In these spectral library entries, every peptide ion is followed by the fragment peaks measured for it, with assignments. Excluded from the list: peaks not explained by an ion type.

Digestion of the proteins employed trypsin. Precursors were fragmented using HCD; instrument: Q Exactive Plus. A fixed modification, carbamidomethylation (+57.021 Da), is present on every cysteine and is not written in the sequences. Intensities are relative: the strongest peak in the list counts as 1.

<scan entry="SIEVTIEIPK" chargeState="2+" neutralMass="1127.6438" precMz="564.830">
<m_z>84.044 84.081 86.096 102.055 129.102 130.086 147.112 173.127 183.112 187.143 197.127 201.122 215.138 229.116 243.132 244.164 330.164 344.179 357.248 443.248 486.294 700.421 928.535</m_z>
<rel_int>0.09 0.22 1.00 0.09 0.33 0.10 0.14 0.58 0.04 0.05 0.03 0.27 0.07 0.03 0.04 0.18 0.09 0.05 0.04 0.04 0.03 0.06 0.05</rel_int>
<ion>"immonium E-H2O" "immonium K-NH3" "immonium L/I" "immonium E" "y1-H2O" "y1-NH3" "y1" "a2" "b2-H2O" "int. TI-CO" "int. TI-H2O" "b2" "int. TI" "int. EV" "int. IE" "y2" "b3" "int. TIE" "y3" "int. IEVT" "y4" "y6" "y8"</ion>
</scan>
P(correct): 0.99

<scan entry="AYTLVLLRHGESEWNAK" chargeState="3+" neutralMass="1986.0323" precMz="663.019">
<m_z>147.112 159.090 185.164 187.143 207.112 213.158 215.138 218.149 235.106 265.117 314.207 318.143 332.192 336.154 431.227 518.271 607.285 647.315 711.862 720.369 734.342 761.393 769.903 826.445 868.461 876.968 920.405 1057.461 1235.672</m_z>
<rel_int>0.22 0.11 0.09 0.28 1.00 0.09 0.20 0.19 0.45 0.06 0.06 0.28 0.15 0.30 0.10 0.13 0.07 0.08 0.08 0.49 0.10 0.10 0.62 0.33 0.13 0.53 0.09 0.10 0.08</rel_int>
<ion>"y1" "immonium W" "int. LV-CO" "int. TL-CO" "a2" "int. LV" "int. TL" "y2" "b2" "int. YT" "int. TLV" "b3-H2O" "y3" "b3" "b4-H2O" "y4" "y10++" "y5" "y12-NH3++" "y12++" "y6" "y13-NH3++" "y13++" "y14++" "y15-NH3++" "y15++" "y8" "y9" "b11-H2O"</ion>
</scan>
P(correct): 0.99

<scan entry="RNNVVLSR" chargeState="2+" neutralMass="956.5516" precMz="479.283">
<m_z>72.081 86.097 112.087 157.108 158.093 175.119 245.124 470.282 470.771 583.328 679.387 696.416 783.463 801.453</m_z>
<rel_int>1.00 0.67 0.23 0.12 0.13 0.51 0.12 0.18 0.88 0.19 0.34 0.18 0.16 0.16</rel_int>
<ion>"immonium V" "immonium L/I" "immonium R-NH3" "y1-H2O" "y1-NH3" "y1" "y2-NH3" "p-H2O++" "p-NH3++" "b5" "b6-NH3" "b6" "b7" "y7"</ion>
</scan>
P(correct): 0.95

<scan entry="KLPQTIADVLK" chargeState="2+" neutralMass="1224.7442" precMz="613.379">
<m_z>86.096 101.071 101.107 129.102 130.086 147.112 157.132 185.127 187.143 197.127 215.137 226.117 242.184 260.195 327.165 359.262 483.781 484.277 492.787 545.328 626.310 759.458 887.516 984.566</m_z>
<rel_int>0.89 0.08 0.05 1.00 0.16 0.29 0.07 0.05 0.05 0.05 0.04 0.19 0.08 0.08 0.06 0.05 0.07 0.09 0.38 0.07 0.08 0.18 0.07 0.33</rel_int>
<ion>"immonium L/I" "immonium Q" "a1" "y1-H2O" "y1-NH3" "y1" "int. IA-CO" "int. IA" "int. TI-CO" "int. TI-H2O" "int. TI" "int. PQ" "b2" "y2" "int. PQT" "y3" "b9++" "y9-NH3++" "y9++" "y5" "int. PQTIAD" "y7" "y8" "y9"</ion>
</scan>
P(correct): 0.99